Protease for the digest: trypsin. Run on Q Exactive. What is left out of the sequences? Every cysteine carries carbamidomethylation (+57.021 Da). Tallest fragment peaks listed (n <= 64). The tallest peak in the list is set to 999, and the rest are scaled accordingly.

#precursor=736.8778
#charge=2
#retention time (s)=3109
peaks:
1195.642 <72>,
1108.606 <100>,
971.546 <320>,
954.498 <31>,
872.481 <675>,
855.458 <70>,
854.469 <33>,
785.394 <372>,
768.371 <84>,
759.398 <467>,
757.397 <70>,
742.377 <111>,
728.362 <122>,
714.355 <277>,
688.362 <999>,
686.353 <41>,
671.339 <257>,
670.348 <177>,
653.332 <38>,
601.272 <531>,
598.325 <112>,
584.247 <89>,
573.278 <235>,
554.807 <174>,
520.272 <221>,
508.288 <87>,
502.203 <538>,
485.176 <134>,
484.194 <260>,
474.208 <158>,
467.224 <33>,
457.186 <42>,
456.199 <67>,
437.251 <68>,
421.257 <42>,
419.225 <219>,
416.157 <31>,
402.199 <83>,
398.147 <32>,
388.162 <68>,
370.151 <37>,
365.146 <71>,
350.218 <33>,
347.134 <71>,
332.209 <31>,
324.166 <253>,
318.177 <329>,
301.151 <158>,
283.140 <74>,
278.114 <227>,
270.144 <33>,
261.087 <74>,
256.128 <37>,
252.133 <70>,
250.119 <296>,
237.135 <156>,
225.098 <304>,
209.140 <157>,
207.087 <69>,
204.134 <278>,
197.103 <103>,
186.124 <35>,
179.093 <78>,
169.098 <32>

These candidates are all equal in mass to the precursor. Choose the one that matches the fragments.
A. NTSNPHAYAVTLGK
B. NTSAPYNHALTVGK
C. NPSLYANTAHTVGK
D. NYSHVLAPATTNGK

It's D: NYSHVLAPATTNGK.

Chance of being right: 99%
Ion assignments: 169.098 = int AP, 186.124 = y2-H2O, 197.103 = int SH-CO, 204.134 = y2, 207.087 = int SH-H2O, 209.140 = int HV-CO, 225.098 = int SH, 237.135 = int HV, 250.119 = a2, 252.133 = int PAT-H2O, 261.087 = b2-NH3, 270.144 = int PAT, 278.114 = b2, 301.151 = y3-NH3, 318.177 = y3, 324.166 = int SHV, 347.134 = b3-H2O, 350.218 = int HVL, 365.146 = b3, 370.151 = int YSH-H2O, 388.162 = int YSH, 402.199 = y4-NH3, 419.225 = y4, 421.257 = int HVLA, 437.251 = int SHVL, 474.208 = a4, 484.194 = b4-H2O, 485.176 = b4-NH3, 502.203 = b4, 520.272 = y5, 554.807 = y11++, 573.278 = a5, 584.247 = b5-NH3, 598.325 = y12++, 601.272 = b5, 670.348 = y7-H2O, 671.339 = y7-NH3, 688.362 = y7, 714.355 = b6, 728.362 = precursor-NH3++, 742.377 = y8-NH3, 757.397 = a7, 759.398 = y8, 768.371 = b7-NH3, 785.394 = b7, 854.469 = y9-H2O, 855.458 = y9-NH3, 872.481 = y9, 971.546 = y10, 1108.606 = y11, 1195.642 = y12